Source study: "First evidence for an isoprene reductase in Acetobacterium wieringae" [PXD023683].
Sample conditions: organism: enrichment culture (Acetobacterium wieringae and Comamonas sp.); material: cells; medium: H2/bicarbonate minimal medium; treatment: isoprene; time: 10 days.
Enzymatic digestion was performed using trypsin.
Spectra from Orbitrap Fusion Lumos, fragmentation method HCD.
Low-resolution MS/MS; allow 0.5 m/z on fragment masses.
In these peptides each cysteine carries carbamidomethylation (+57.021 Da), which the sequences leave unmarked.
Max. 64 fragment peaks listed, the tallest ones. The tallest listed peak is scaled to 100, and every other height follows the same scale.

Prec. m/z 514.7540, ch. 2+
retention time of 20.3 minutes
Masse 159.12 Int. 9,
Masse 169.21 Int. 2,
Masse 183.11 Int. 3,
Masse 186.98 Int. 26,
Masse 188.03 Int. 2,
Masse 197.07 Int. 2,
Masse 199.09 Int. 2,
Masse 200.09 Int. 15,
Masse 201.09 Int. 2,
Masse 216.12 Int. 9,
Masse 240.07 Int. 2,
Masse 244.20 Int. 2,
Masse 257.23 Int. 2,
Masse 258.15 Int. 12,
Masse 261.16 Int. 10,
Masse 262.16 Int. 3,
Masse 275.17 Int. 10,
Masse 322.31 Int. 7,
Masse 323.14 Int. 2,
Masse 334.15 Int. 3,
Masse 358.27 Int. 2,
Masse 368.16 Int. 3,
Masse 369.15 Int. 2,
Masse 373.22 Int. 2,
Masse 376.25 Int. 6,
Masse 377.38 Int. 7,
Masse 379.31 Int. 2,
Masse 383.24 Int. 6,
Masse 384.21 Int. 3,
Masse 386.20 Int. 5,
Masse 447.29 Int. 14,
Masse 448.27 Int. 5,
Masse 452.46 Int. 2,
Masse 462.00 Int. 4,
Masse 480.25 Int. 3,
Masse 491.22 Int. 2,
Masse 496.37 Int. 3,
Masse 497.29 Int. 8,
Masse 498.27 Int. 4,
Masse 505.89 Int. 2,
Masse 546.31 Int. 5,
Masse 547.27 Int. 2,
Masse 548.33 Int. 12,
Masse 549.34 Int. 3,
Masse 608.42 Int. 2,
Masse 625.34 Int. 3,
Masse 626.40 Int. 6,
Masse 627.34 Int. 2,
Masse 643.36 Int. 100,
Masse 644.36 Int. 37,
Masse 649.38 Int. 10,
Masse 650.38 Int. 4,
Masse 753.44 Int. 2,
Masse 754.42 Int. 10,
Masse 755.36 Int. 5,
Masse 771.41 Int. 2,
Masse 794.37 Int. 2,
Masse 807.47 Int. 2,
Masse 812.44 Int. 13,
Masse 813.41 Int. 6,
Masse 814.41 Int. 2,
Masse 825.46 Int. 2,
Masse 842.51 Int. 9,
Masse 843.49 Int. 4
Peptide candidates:
#1 GEAQPVADNK, probability 99%
Theoretical neutral mass: 1027.4934 Da
Interpreted peaks:
m/z 261.16: y2
m/z 376.25: y3
m/z 447.29: y4
m/z 546.31: y5
m/z 643.36: y6
m/z 771.41: y7
m/z 842.51: y8
m/z 186.98: b2
m/z 258.15: b3
m/z 386.20: b4
m/z 244.20: y2-17
m/z 626.40: y6-17
m/z 753.44: y7-18
m/z 754.42: y7-17
m/z 240.07: b3-18
m/z 368.16: b4-18
m/z 159.12: a2
m/z 448.27: y4 13C
m/z 547.27: y5 13C
m/z 627.34: y6-17 13C
m/z 644.36: y6 13C
m/z 755.36: y7-17 13C
m/z 843.49: y8 13C